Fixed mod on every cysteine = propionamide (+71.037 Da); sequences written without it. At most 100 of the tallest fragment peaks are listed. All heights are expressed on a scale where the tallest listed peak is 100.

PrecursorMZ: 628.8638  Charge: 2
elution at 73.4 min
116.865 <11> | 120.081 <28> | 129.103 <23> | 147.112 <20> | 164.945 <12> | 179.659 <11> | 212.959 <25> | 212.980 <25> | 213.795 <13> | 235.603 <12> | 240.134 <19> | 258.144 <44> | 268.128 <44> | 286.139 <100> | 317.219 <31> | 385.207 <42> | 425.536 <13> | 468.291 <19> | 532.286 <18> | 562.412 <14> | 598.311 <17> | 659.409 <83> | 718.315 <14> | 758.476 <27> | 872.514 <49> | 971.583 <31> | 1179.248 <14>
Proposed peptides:
1. [Formyl]-GSIVNVGSVVGLK | 0.85
Mods: formylation on the N-terminus; Elemental formula: C55H97N15O18; Precursor mass error: -0.4 ppm; Matched intensity: 67%; Bond coverage: 6 of 12; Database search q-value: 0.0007
Explained peaks:
129.103  y1-H2O
147.112  y1
258.144  a3
268.128  b3-H2O
286.139  b3
317.219  y3
385.207  b4
598.311  b6
659.409  y7
758.476  y8
872.514  y9
971.583  y10

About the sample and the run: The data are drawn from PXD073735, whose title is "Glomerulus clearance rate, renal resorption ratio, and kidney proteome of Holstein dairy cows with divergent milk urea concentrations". Organism: Bos taurus. Experimental condition: strain: German Holstein; material: kidney cortex and medulla; medium: total mixed ration, 15% crude protein. Protein cleavage by trypsin. MS used: Q Exactive HF.